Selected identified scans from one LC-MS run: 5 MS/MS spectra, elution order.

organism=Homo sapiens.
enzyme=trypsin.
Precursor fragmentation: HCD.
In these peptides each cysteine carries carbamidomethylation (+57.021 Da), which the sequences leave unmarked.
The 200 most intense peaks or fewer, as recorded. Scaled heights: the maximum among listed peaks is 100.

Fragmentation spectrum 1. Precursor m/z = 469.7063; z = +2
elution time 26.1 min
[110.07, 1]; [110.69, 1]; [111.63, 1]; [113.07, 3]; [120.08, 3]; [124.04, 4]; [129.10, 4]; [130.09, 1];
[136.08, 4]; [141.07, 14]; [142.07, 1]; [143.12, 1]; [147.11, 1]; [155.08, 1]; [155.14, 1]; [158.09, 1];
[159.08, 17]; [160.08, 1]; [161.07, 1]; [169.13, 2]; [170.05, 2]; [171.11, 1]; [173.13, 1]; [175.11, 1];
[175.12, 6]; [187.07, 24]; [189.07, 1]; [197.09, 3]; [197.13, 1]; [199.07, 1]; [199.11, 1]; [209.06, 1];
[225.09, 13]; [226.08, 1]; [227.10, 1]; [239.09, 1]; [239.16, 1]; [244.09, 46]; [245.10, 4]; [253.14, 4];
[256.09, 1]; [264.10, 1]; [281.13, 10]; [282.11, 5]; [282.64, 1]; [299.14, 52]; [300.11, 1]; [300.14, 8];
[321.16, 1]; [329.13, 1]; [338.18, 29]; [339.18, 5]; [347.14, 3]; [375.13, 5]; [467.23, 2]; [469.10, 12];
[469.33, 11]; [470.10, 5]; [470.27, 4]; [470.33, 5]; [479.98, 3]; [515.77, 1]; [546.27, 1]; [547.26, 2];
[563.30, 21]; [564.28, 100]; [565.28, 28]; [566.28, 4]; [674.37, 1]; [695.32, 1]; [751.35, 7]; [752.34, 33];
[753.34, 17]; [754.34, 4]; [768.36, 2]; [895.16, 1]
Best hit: GEGMPQ[+0.9840]YR [almost certain, 99%]
Chemical formula: C39H59N11O14S; Calculated mass: 937.3964 Da; Source protein: DnaJ homolog subfamily A member 2 (DNAJA2, O60884); Protein positions: 314-321; Measured neutral mass: 937.398 Da
Identified fragments: 175.12 y1 +R; 338.18 y2 +Y; 467.23 y3 +Q[+0.9840]; 564.28 y4 +P; 282.64 y4++; 695.32 y5 +M; 752.34 y6 +G; 187.07 b2 +GE; 244.09 b3 +G; 375.13 b4 +M; 158.09 y1-NH3; 321.16 y2-NH3; 546.27 y4-H2O; 547.26 y4-NH3; 226.08 b3-H2O; 159.08 a2; 347.14 a4; 161.07 internal-GM-CO; 189.07 internal-GM; 199.11 internal-PQ[+0.9840]-CO; 227.10 internal-PQ[+0.9840]; 136.08 imm Y; 160.08 a2 iso1; 245.10 b3 iso1; 339.18 y2 iso1; 565.28 y4 iso1; 566.28 y4 iso2; 753.34 y6 iso1; 754.34 y6 iso2

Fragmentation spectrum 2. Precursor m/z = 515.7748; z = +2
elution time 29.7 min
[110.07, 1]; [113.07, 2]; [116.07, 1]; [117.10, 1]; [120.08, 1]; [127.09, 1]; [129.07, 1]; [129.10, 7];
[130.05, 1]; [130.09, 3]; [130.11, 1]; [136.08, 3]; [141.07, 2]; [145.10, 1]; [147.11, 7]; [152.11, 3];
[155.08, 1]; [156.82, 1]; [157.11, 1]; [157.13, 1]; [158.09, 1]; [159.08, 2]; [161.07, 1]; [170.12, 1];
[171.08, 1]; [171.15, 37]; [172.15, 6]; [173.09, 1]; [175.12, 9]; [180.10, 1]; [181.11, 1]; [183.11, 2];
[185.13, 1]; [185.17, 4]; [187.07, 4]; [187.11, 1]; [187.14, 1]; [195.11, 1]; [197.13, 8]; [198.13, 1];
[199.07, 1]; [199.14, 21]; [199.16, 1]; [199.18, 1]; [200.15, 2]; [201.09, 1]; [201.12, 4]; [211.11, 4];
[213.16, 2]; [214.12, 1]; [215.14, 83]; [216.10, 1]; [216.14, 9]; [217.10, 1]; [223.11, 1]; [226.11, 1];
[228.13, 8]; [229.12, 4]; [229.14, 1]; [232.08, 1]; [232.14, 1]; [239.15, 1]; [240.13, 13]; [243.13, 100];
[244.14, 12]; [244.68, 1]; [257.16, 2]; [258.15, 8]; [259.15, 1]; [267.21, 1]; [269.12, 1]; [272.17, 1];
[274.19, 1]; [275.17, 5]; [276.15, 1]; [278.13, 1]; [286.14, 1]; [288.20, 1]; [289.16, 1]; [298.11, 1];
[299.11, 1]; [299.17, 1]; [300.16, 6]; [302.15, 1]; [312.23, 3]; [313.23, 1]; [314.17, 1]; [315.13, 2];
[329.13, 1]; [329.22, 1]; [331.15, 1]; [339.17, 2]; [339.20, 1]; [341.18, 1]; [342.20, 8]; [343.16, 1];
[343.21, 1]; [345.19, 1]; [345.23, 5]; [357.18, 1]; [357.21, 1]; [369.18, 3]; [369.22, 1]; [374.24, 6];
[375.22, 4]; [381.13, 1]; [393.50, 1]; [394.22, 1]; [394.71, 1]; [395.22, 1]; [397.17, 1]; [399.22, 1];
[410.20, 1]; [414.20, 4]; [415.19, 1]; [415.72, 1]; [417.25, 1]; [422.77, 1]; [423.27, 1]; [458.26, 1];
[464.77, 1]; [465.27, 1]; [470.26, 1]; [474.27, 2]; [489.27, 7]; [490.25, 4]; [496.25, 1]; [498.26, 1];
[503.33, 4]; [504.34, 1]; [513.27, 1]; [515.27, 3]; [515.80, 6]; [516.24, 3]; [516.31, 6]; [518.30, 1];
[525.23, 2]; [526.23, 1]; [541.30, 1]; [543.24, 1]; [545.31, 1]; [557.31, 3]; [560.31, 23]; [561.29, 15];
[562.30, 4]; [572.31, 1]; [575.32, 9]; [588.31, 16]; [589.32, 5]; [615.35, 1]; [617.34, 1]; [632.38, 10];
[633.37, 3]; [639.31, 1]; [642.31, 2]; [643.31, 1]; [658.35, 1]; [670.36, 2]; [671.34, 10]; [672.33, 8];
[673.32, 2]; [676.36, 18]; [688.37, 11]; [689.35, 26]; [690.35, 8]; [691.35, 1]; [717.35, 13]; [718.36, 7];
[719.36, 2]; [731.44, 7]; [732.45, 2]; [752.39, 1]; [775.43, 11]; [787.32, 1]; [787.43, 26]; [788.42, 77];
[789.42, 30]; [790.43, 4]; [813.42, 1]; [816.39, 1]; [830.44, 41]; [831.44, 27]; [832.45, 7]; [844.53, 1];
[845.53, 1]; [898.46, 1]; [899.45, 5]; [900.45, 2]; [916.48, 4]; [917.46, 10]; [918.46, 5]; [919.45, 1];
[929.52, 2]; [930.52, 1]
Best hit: LEVQ[+0.9840]ADVQK [almost certain, 99%]
Chemical formula: C44H75N11O17; Calculated mass: 1029.5342 Da; Measured neutral mass: 1029.535 Da
Identified fragments: 147.11 y1 +K; 275.17 y2 +Q; 374.24 y3 +V; 489.27 y4 +D; 560.31 y5 +A; 689.35 y6 +Q[+0.9840]; 788.42 y7 +V; 394.71 y7++; 917.46 y8 +E; 243.13 b2 +LE; 342.20 b3 +V; 129.10 y1-H2O; 130.09 y1-NH3; 257.16 y2-H2O; 258.15 y2-NH3; 357.21 y3-NH3; 671.34 y6-H2O; 672.33 y6-NH3; 899.45 y8-H2O; 215.14 a2; 159.08 internal-AD-CO; 173.09 internal-Q[+0.9840]A-CO; 187.07 internal-AD; 201.09 internal-Q[+0.9840]A; 201.12 internal-EV-CO; 211.11 internal-EV-H2O; 228.13 internal-VQ; 229.12 internal-EV; 286.14 internal-ADV; 300.16 internal-VQ[+0.9840]A; 343.16 internal-DVQ; 414.20 internal-ADVQ; 130.11 y1-H2O iso1; 216.14 a2 iso1; 229.14 internal-VQ iso1; 244.14 b2 iso1; 259.15 y2-NH3 iso1; 343.21 b3 iso1; 395.22 y7++ iso1; 673.32 y6-NH3 iso1; 690.35 y6 iso1; 691.35 y6 iso2; 789.42 y7 iso1; 790.43 y7 iso2; 900.45 y8-H2O iso1; 918.46 y8 iso1

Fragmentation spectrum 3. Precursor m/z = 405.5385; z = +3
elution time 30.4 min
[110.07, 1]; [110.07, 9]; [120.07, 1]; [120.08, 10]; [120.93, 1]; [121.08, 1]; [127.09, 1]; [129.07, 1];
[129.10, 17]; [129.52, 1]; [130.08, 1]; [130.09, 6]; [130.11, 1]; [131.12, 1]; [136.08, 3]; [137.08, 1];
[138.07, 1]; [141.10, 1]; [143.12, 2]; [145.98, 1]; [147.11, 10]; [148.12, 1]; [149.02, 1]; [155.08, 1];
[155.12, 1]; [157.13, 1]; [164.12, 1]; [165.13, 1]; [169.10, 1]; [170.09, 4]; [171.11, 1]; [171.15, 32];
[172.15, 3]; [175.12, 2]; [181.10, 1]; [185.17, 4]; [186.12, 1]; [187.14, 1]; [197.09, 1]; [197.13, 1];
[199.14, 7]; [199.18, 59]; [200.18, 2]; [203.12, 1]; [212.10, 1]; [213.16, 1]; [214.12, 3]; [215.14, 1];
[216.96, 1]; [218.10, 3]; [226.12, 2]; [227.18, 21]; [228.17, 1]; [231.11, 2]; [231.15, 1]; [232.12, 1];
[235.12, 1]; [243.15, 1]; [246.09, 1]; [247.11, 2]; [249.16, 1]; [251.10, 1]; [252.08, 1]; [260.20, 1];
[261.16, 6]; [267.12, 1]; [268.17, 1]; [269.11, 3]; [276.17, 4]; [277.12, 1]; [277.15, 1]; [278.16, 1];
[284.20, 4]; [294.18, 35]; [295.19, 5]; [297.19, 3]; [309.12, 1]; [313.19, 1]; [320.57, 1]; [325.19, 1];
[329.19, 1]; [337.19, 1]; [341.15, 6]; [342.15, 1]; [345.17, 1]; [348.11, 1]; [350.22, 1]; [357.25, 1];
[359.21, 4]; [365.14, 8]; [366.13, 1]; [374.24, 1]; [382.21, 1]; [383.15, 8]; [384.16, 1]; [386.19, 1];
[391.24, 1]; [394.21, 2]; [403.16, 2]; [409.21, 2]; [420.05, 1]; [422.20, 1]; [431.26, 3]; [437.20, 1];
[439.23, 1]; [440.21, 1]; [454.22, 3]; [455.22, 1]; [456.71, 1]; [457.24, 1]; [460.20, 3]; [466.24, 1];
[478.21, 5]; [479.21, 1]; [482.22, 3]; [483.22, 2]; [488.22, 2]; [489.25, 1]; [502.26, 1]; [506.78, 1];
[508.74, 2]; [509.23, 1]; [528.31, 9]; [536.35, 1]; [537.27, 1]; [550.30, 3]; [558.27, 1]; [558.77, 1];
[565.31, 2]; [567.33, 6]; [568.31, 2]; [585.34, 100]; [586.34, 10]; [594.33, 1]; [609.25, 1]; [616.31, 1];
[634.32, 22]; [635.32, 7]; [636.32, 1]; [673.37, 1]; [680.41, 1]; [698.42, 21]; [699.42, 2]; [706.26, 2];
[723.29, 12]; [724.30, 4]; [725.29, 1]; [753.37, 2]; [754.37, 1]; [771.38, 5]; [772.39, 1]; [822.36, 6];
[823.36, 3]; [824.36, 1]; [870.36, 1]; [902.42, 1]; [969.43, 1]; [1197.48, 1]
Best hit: VVNMHPQDFK [almost certain, 99%]
Chemical formula: C54H83N15O15S; Calculated mass: 1213.5914 Da; Source protein: Dimethyladenosine transferase 2, mitochondrial (TFB2M, Q9H5Q4); Protein positions: 362-371; Measured neutral mass: 1213.594 Da
Identified fragments: 147.11 y1 +K; 294.18 y2 +F; 409.21 y3 +D; 537.27 y4 +Q; 634.32 y5 +P; 771.38 y6 +H; 386.19 y6++; 902.42 y7 +M; 508.74 y8++ +N; 558.27 y9++ +V; 199.14 b2 +VV; 313.19 b3 +N; 129.10 y1-H2O; 130.09 y1-NH3; 276.17 y2-H2O; 277.15 y2-NH3; 616.31 y5-H2O; 753.37 y6-H2O; 171.15 a2; 341.15 internal-PQD; 383.15 internal-NMH; 478.21 internal-HPQD; 482.22 internal-VNMH; 110.07 imm H; 120.08 imm F; 121.08 imm F iso1; 148.12 y1 iso1; 172.15 a2 iso1; 295.19 y2 iso1; 342.15 internal-PQD iso1; 384.16 internal-NMH iso1; 479.21 internal-HPQD iso1; 483.22 internal-VNMH iso1; 509.23 y8++ iso1; 558.77 y9++ iso1; 635.32 y5 iso1; 636.32 y5 iso2; 754.37 y6-H2O iso1; 772.39 y6 iso1

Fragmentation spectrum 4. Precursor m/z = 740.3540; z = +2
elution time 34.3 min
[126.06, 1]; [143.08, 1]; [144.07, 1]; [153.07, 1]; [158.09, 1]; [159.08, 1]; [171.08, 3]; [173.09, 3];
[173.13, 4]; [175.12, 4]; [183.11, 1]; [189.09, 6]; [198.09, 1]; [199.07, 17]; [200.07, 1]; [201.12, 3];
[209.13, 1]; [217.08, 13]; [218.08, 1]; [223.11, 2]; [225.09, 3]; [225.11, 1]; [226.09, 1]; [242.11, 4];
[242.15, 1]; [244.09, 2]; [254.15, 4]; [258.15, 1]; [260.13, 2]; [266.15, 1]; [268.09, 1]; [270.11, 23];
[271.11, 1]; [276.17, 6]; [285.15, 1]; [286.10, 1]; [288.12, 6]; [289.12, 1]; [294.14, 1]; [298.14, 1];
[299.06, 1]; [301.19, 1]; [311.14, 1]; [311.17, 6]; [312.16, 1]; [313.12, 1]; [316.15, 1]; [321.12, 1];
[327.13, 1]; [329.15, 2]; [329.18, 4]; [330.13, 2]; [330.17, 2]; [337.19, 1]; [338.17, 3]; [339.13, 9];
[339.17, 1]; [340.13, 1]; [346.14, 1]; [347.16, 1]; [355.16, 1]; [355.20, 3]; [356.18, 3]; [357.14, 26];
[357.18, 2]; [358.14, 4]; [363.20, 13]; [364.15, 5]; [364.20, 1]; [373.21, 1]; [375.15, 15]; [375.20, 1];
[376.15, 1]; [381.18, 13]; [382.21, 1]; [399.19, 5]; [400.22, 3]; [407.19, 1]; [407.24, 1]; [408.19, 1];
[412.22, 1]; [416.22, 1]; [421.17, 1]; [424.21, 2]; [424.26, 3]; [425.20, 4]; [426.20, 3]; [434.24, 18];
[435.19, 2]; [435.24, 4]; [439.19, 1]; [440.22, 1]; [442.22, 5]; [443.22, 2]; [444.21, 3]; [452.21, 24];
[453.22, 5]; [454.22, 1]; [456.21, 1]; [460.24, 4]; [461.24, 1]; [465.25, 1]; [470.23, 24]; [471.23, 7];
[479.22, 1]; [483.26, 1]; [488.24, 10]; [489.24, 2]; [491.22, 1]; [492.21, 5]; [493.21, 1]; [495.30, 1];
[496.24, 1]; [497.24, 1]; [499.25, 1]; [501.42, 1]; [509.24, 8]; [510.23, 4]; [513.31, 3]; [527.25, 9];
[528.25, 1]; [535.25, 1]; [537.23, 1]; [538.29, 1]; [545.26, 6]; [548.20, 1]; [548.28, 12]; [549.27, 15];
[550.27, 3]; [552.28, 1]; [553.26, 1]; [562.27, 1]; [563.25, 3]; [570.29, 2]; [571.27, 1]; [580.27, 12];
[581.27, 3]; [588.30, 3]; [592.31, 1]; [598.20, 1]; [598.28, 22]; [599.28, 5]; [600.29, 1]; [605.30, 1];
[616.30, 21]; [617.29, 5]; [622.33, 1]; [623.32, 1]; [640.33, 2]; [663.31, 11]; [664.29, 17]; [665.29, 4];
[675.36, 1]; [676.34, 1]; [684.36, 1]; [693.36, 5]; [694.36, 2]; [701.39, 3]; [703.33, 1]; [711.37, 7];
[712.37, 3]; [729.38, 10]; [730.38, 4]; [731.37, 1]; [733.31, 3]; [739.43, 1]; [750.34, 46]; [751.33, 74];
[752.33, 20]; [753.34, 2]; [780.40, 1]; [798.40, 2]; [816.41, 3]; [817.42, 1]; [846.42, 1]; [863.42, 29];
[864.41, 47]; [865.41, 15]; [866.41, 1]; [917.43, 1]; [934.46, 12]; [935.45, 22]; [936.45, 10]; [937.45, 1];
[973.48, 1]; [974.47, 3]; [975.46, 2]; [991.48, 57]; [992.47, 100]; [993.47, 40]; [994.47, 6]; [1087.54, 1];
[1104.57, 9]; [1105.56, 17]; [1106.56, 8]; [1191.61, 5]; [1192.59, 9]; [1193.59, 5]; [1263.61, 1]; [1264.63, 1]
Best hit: DTASLGAISDN[+0.9840]ASTR [almost certain, 99%]
Chemical formula: C58H98N18O27; Calculated mass: 1478.6849 Da; Source protein: E3 ubiquitin-protein ligase RNF19B (RNF19B, Q6ZMZ0); Protein positions: 553-567; Measured neutral mass: 1478.693 Da
Identified fragments: 175.12 y1 +R; 276.17 y2 +T; 363.20 y3 +S; 434.24 y4 +A; 549.27 y5 +N[+0.9840]; 664.29 y6 +D; 751.33 y7 +S; 864.41 y8 +I; 935.45 y9 +A; 992.47 y10 +G; 1105.56 y11 +L; 1192.59 y12 +S; 1263.61 y13 +A; 217.08 b2 +DT; 288.12 b3 +A; 375.15 b4 +S; 488.24 b5 +L; 545.26 b6 +G; 616.30 b7 +A; 729.38 b8 +I; 816.41 b9 +S; 158.09 y1-NH3; 733.31 y7-H2O; 917.43 y9-H2O; 974.47 y10-H2O; 1087.54 y11-H2O; 199.07 b2-H2O; 270.11 b3-H2O; 357.14 b4-H2O; 470.23 b5-H2O; 527.25 b6-H2O; 598.28 b7-H2O; 711.37 b8-H2O; 798.40 b9-H2O; 189.09 a2; 260.13 a3; 347.16 a4; 460.24 a5; 588.30 a7; 701.39 a8; 159.08 internal-AS; 173.09 internal-TA; 173.13 internal-SL-CO; 183.11 internal-SL-H2O; 201.12 internal-SL; 242.15 internal-LGA; 258.15 internal-SLG; 298.14 internal-ISD-H2O; 316.15 internal-ISD; 329.18 internal-ASLG; 373.21 internal-TASL; 200.07 b2-H2O iso1; 218.08 b2 iso1; 271.11 b3-H2O iso1; 289.12 b3 iso1; 358.14 b4-H2O iso1; 364.20 y3 iso1; 376.15 b4 iso1; 435.24 y4 iso1; 461.24 a5 iso1; 471.23 b5-H2O iso1; 489.24 b5 iso1; 528.25 b6-H2O iso1; 550.27 y5 iso1; 599.28 b7-H2O iso1; 600.29 b7-H2O iso2; 617.29 b7 iso1; 712.37 b8-H2O iso1; 730.38 b8 iso1; 752.33 y7 iso1; 753.34 y7 iso2; 817.42 b9 iso1; 865.41 y8 iso1; 866.41 y8 iso2; 936.45 y9 iso1; 937.45 y9 iso2; 975.46 y10-H2O iso1; 993.47 y10 iso1; 994.47 y10 iso2; 1106.56 y11 iso1; 1193.59 y12 iso1

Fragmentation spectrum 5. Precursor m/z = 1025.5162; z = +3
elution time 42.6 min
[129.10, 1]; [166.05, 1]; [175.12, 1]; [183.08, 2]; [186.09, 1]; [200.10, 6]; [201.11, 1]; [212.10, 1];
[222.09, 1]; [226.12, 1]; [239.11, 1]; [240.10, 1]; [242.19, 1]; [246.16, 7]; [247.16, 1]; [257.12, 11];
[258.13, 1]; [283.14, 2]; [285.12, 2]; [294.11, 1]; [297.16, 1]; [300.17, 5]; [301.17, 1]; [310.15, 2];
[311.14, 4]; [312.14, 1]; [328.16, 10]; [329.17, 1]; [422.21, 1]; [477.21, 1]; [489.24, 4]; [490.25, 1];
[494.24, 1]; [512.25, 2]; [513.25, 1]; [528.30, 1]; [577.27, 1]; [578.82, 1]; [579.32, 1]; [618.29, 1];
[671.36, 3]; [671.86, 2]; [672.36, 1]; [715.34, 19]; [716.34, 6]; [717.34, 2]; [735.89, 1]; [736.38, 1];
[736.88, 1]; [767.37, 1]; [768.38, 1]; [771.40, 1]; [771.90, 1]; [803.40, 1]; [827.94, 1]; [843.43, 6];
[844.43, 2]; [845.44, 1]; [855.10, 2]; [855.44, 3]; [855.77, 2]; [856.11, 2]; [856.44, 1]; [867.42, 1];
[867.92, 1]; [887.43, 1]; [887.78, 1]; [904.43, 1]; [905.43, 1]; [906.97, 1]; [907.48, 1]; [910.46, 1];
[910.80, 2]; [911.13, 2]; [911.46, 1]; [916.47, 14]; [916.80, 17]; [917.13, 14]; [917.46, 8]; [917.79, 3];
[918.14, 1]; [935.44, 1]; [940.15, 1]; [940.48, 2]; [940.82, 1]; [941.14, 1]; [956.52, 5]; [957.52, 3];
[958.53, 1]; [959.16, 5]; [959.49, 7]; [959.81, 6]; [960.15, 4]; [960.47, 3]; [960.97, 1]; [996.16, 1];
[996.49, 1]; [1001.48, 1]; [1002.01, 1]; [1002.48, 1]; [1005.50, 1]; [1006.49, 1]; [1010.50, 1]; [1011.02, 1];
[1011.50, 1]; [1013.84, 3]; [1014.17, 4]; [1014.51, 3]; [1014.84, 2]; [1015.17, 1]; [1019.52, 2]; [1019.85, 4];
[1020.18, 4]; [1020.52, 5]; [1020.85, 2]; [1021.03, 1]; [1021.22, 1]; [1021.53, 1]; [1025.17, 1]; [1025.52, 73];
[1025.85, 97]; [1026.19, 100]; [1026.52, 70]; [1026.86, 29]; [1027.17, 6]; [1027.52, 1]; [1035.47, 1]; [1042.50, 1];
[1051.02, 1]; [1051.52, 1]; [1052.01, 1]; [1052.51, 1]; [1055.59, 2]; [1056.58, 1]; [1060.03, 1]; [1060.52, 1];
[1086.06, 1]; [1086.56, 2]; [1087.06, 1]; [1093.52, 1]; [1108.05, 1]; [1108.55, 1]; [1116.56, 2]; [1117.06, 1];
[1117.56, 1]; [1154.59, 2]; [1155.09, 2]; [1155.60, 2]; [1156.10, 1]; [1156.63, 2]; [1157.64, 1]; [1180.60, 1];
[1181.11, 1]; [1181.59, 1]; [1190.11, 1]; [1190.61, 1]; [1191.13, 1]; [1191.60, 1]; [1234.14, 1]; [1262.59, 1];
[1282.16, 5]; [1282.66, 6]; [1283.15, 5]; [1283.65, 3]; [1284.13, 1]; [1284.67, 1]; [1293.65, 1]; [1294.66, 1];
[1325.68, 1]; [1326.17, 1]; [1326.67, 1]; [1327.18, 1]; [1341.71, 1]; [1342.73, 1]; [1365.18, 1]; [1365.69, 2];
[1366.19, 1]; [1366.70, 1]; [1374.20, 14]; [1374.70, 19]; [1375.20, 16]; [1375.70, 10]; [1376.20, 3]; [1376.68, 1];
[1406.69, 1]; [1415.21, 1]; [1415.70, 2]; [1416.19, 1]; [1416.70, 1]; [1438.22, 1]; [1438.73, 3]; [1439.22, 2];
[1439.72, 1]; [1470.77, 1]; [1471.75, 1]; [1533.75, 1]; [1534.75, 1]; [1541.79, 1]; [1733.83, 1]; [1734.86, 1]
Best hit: AQGAPSPSAHMNLSALAEGQTVLKPEGGEAR [almost certain, 99%]
Chemical formula: C129H212N40O45S; Calculated mass: 3073.5251 Da; Source protein: E3 ubiquitin-protein ligase RNF19B (RNF19B, Q6ZMZ0); Protein positions: 701-731; Measured neutral mass: 3073.527 Da
Identified fragments: 175.12 y1 +R; 246.16 y2 +A; 489.24 y5 +GGE; 618.29 y6 +E; 715.34 y7 +P; 843.43 y8 +K; 422.21 y8++; 956.52 y9 +L; 1055.59 y10 +V; 528.30 y10++; 1156.63 y11 +T; 578.82 y11++; 1284.67 y12 +Q; 1341.71 y13 +G; 671.36 y13++; 1470.77 y14 +E; 735.89 y14++; 1541.79 y15 +A; 771.40 y15++; 827.94 y16++ +L; 906.97 y18++ +SA; 1086.06 y21++ +MNL; 1154.59 y22++ +H; 1190.11 y23++ +A; 1282.16 y25++ +PS; 1325.68 y26++ +S; 1374.20 y27++ +P; 940.15 y28+++ +A; 1438.22 y29++ +G; 959.16 y29+++; 200.10 b2 +AQ; 257.12 b3 +G; 328.16 b4 +A; 512.25 b6 +PS; 767.37 b9 +PSA; 904.43 b10 +H; 1035.47 b11 +M; 1262.59 b13 +NL; 1533.75 b16 +SAL; 1733.83 b18 +AE; 867.42 b18++; 1010.50 b21++ +GQT; 1060.03 b22++ +V; 1116.56 b23++ +L; 1180.60 b24++ +K; 1293.65 b26++ +PE; 1415.21 b29++ +GGE; 1365.18 y27-H2O++; 1365.69 y27-NH3++; 183.08 b2-NH3; 239.11 b3-H2O; 240.10 b3-NH3; 310.15 b4-H2O; 311.14 b4-NH3; 494.24 b6-H2O; 887.43 b19-NH3++; 1001.48 b21-H2O++; 1051.02 b22-H2O++; 1108.05 b23-NH3++; 1406.69 b29-NH3++; 300.17 a4; 1019.52 precursor-H2O+++; 1019.85 precursor-NH3+++; 1025.52 precursor+++; 186.09 internal-QG; 226.12 internal-GAP; 242.19 internal-LK; 577.27 internal-PSPSAH; 201.11 b2 iso1; 247.16 y2 iso1; 258.13 b3 iso1; 301.17 a4 iso1; 312.14 b4-NH3 iso1; 329.17 b4 iso1; 490.25 y5 iso1; 513.25 b6 iso1; 579.32 y11++ iso1; 671.86 y13++ iso1; 672.36 y13++ iso2; 716.34 y7 iso1; 717.34 y7 iso2; 736.38 y14++ iso1; 736.88 y14++ iso2; 768.38 b9 iso1; 771.90 y15++ iso1; 844.43 y8 iso1; 845.44 y8 iso2; 867.92 b18++ iso1; 907.48 y18++ iso1; 940.48 y28+++ iso1; 940.82 y28+++ iso2; 957.52 y9 iso1; 958.53 y9 iso2; 959.49 y29+++ iso1; 1020.18 precursor-NH3+++ iso1; 1020.52 precursor-NH3+++ iso2; 1020.85 precursor-NH3+++ iso3; 1025.85 precursor+++ iso1; 1026.19 precursor+++ iso2; 1026.52 precursor+++ iso3; 1051.52 b22-H2O++ iso1; 1052.01 b22-H2O++ iso2; 1052.51 b22-H2O++ iso3; 1056.58 y10 iso1; 1060.52 b22++ iso1; 1086.56 y21++ iso1; 1087.06 y21++ iso2; 1108.55 b23-NH3++ iso1; 1117.06 b23++ iso1; 1117.56 b23++ iso2; 1155.09 y22++ iso1; 1155.60 y22++ iso2; 1156.10 y22++ iso3; 1157.64 y11 iso1; 1181.11 b24++ iso1; 1190.61 y23++ iso1; 1282.66 y25++ iso1; 1283.15 y25++ iso2; 1283.65 y25++ iso3; 1326.17 y26++ iso1; 1326.67 y26++ iso2; 1327.18 y26++ iso3; 1366.19 y27-NH3++ iso1; 1366.70 y27-NH3++ iso2; 1374.70 y27++ iso1; 1375.20 y27++ iso2; 1375.70 y27++ iso3; 1415.70 b29++ iso1; 1438.73 y29++ iso1; 1439.22 y29++ iso2; 1439.72 y29++ iso3; 1534.75 b16 iso1